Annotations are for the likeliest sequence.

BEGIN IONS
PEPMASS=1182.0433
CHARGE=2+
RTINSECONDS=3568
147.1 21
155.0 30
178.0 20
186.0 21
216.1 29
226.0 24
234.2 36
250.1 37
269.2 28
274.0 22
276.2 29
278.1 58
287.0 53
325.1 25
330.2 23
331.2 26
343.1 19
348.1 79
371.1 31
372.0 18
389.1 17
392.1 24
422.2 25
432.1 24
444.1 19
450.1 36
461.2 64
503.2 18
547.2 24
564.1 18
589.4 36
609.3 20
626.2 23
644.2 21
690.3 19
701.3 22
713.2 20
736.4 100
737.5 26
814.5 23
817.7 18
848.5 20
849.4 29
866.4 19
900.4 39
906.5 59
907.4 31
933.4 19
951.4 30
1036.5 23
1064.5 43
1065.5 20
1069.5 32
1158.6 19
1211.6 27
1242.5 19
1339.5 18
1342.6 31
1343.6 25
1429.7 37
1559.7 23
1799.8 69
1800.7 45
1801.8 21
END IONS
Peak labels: 736.4: y6, 348.1: y3, 1799.8: y16, 461.2: y4, 906.5: y8, 287.0: b3, 1800.7: y16 isotope, 900.4: y16²⁺, 1429.7: y12, 234.2: y2, 450.1: b4, 589.4: y5, 1069.5: y9, 907.4: y8 isotope, 1342.6: y11, 155.0: b2-H2O, 216.1: y2-H2O, 849.4: y7, 269.2: b3-H2O, 737.5: y6 isotope, 331.2: y3-NH3, 1343.6: y11 isotope, 422.2: a4, 432.1: b4-H2O, 547.2: b5-NH3, 814.5: y14-H2O²⁺, 701.3: b7-NH3, 644.2: b6-NH3, 147.1: y1, 690.3: a7, 564.1: b5
Peptide: ATNYNPGSESTD(+57.02)YGIFQINSK (medium, 70%); something unlisted (very low, 30%)
Observed mass: 2362.072 Da

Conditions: Proteins were digested with trypsin. Fragmentation used: HCD. MS2 resolution: low (0.5 m/z tolerance).